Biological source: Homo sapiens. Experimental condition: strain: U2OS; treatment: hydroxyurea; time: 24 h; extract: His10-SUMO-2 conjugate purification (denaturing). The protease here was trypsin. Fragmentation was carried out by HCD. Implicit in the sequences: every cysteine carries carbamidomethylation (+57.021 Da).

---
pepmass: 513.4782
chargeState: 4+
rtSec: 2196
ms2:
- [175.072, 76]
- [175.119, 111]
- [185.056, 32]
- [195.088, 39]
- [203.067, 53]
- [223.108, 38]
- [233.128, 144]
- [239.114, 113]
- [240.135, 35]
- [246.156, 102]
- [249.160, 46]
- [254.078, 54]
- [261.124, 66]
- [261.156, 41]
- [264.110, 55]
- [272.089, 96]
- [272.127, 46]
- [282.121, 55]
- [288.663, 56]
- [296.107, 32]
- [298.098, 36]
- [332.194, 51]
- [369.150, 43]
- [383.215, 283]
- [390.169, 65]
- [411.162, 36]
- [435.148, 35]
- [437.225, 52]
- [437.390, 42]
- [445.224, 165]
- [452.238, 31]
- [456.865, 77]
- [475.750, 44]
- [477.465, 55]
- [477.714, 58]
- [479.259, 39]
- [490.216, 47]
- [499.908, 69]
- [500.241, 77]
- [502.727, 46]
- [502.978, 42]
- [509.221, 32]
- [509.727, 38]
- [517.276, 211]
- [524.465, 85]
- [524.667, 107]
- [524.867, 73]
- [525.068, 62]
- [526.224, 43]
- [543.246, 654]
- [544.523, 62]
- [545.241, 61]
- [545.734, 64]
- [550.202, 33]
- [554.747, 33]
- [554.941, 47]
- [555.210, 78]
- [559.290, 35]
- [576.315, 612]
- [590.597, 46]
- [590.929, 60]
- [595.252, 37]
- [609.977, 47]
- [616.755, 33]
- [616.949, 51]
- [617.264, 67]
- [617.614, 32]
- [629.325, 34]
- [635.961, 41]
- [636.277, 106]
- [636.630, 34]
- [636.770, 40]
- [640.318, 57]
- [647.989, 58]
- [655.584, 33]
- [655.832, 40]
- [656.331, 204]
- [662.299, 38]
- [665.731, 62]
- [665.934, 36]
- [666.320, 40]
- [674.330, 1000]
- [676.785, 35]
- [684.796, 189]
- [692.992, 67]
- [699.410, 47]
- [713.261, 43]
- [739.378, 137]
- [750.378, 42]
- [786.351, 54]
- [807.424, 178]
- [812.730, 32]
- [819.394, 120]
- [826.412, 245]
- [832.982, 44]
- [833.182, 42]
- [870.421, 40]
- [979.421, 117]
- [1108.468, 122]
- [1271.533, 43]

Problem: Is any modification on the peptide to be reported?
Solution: Yes, this peptide carries carbamylation on the N-terminus.

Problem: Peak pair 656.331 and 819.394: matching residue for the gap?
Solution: The separation is 163.063, consistent with tyrosine (Y) at residue mass 163.063.

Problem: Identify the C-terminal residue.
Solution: Residue: arginine (R).

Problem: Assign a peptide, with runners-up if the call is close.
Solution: (+43.01)-THSGEKPYECYICHAR
Conf.: secure, 99%

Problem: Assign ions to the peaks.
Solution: [(175.119, "y1"), (246.156, "y2"), (383.215, "y3"), (543.246, "y4"), (272.127, "y4^2"), (656.331, "y5"), (819.394, "y6"), (979.421, "y7"), (490.216, "y7^2"), (1108.468, "y8"), (1271.533, "y9"), (684.796, "y10^2"), (456.865, "y10^3"), (590.597, "y14^3"), (477.465, "y15^4"), (282.121, "b2"), (369.150, "b3"), (616.755, "b10^2"), (526.224, "y4-NH3"), (545.734, "y8-H2O^2"), (264.110, "b2-H2O"), (509.221, "prec-NH3^4"), (390.169, "internal PYE"), (411.162, "internal HSGE"), (550.202, "internal PYEC"), (713.261, "internal PYECY"), (477.714, "y15^4 M+1"), (590.929, "y14^3 M+1")]